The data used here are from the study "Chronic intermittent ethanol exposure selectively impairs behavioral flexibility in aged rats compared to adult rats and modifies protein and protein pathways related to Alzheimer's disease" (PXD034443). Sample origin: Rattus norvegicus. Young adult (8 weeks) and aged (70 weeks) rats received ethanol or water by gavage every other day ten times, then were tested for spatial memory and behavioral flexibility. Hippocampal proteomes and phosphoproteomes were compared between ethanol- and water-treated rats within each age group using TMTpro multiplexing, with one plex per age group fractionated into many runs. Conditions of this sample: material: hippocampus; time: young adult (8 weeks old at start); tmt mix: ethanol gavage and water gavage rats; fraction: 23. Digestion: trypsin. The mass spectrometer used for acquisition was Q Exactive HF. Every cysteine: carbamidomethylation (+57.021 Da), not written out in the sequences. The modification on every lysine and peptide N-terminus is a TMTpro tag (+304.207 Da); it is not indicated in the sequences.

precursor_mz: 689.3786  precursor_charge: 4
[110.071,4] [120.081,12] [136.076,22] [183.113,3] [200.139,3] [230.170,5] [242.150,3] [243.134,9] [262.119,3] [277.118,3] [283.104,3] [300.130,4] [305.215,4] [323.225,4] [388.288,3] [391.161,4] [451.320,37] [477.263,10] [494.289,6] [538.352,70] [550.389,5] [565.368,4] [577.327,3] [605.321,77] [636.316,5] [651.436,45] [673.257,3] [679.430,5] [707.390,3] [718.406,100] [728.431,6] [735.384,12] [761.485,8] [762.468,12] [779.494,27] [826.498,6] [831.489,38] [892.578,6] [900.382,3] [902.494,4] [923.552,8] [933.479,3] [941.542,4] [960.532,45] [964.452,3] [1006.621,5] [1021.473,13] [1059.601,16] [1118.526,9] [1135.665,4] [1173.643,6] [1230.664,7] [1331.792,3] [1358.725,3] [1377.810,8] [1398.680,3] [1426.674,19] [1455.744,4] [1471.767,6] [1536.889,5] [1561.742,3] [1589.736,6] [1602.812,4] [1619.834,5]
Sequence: GDQILEVNGQNFENIQLSK
How sure: high, 99%
PTMs: only the fixed ones | Explained intensity: 74% | Backbone bonds with an ion: 16 of 18 | Observed mass: 2753.485 Da | Order taken from the database: G1-D2, N11-F12
Marked peaks:
120.081 immonium F
242.150 internal-QI
243.134 internal-LE
262.119 internal-NF
277.118 internal-FE
300.130 internal-NGQ
305.215 cleaved tag
391.161 internal-NFE
451.320 y1
477.263 b2
538.352 y2
577.327 a3
605.321 b3
651.436 y3
718.406 b4
761.485 y4-H2O
762.468 y4-NH3
779.494 y4
831.489 b5
892.578 y5
960.532 b6
1006.621 y6
1059.601 b7
1135.665 y7
1173.643 b8
1230.664 b9
1358.725 b10
1455.744 b11-NH3
1602.812 b12-NH3
1619.834 b12